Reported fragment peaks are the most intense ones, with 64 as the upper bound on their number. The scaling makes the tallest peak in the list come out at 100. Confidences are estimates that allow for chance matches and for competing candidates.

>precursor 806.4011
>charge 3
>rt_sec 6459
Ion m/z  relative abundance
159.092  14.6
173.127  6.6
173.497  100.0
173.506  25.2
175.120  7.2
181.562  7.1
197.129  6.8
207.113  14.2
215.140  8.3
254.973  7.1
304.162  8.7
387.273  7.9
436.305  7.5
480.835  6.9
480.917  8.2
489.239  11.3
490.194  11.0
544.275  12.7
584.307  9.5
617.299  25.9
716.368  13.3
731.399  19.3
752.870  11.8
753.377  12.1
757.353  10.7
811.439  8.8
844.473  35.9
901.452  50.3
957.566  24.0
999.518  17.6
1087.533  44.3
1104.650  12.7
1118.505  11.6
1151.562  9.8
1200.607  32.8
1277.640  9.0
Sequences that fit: {"TLQSTAAEQMGVIWGQVQGQER": "good"}
Mods: none | Formula: C102H165N31O35S | Calculated monoisotopic mass: 2416.1805 Da | Matched intensity: 41% | Cleavages seen: 10 of 21 | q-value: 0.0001
Fragment assignments: {"175.12": "y1", "304.16": "y2", "489.24": "y4", "617.30": "y5", "716.37": "y6", "901.45": "y8", "1087.53": "y9", "544.28": "y9²⁺", "1200.61": "y10", "215.14": "b2", "1118.51": "b11", "197.13": "b2-H2O", "584.31": "b6-H2O", "159.09": "imm W"}

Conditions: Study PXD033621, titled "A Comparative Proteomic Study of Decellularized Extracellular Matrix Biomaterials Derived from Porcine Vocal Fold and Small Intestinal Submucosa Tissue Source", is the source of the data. The sample was obtained from Sus scrofa. Experimental condition: material: vocal fold; treatment: native (not decellularized). Protein cleavage by trypsin. The mass spectrometer was Orbitrap Fusion.